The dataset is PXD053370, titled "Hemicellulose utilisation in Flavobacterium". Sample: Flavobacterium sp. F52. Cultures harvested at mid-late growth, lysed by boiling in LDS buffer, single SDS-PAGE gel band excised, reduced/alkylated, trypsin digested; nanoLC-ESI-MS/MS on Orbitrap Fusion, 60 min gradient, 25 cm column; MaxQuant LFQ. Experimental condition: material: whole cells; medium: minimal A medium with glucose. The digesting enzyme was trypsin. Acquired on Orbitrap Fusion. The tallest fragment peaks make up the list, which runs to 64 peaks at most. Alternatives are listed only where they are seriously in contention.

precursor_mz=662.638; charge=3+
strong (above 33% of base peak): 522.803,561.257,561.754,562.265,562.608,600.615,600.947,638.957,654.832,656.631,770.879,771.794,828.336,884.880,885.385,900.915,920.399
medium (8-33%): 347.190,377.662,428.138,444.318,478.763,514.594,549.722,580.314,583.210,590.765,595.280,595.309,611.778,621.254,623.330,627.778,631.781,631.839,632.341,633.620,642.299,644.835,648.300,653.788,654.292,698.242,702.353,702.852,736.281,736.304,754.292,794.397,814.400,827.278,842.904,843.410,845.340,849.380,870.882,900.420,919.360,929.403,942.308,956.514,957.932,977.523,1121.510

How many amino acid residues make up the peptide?
18 residues.

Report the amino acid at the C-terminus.
Lysine (K)

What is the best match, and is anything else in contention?
1. ADN(+0.98)GSHDEDISREDILAK [0.98]

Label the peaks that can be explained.
771.79: b14 2+, 600.95: y16 3+ M+1, 885.39: b16 2+ M+1, 600.62: y16 3+, 770.88: y13 2+, 828.34: b15 2+, 522.80: y9 2+, 884.88: b16 2+, 638.96: y17 3+, 920.40: b17 2+, 656.63: p-H2O 3+, 900.92: y16 2+ M+1, 843.41: y15 2+ M+1, 702.85: y12 2+ M+1, 702.35: y12 2+, 900.42: y16 2+, 814.40: y14 2+, 644.84: y11 2+, 942.31: b9, 444.32: y4, 428.14: b5-H2O, 842.90: y15 2+, 580.31: y10 2+, 827.28: b8, 583.21: b6, 957.93: y17 2+, 698.24: b7